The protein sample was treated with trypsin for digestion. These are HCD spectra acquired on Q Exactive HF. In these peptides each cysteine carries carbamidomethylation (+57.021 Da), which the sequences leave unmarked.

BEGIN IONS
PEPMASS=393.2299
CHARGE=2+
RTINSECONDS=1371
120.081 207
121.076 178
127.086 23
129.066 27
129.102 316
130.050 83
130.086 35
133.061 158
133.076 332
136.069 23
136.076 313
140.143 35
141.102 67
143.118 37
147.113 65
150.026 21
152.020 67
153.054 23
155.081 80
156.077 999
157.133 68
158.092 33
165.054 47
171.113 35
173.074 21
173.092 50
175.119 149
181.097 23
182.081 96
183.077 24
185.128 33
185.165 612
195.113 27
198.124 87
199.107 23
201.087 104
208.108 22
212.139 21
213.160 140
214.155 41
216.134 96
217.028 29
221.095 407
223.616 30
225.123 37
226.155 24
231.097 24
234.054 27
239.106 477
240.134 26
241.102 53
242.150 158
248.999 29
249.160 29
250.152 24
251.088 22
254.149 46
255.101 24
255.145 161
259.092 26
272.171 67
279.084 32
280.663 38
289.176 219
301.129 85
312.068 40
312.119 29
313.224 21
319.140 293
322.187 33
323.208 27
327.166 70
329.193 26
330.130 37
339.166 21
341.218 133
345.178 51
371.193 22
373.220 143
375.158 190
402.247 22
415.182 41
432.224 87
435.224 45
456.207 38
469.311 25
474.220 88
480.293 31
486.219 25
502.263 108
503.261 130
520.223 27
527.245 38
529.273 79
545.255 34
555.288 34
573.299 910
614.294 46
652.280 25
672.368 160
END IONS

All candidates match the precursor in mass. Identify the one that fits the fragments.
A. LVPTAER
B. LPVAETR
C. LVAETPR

Pick C, LVAETPR. Matched b and y ions stand at 4 for A, 2 for B and 7 for C.

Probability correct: 0.99
Annotation: 175.119: y1; 272.171: y2; 373.220: y3; 502.263: y4; 573.299: y5; 672.368: y6; 213.160: b2; 158.092: y1-NH3; 255.145: y2-NH3; 555.288: y5-H2O; 185.165: a2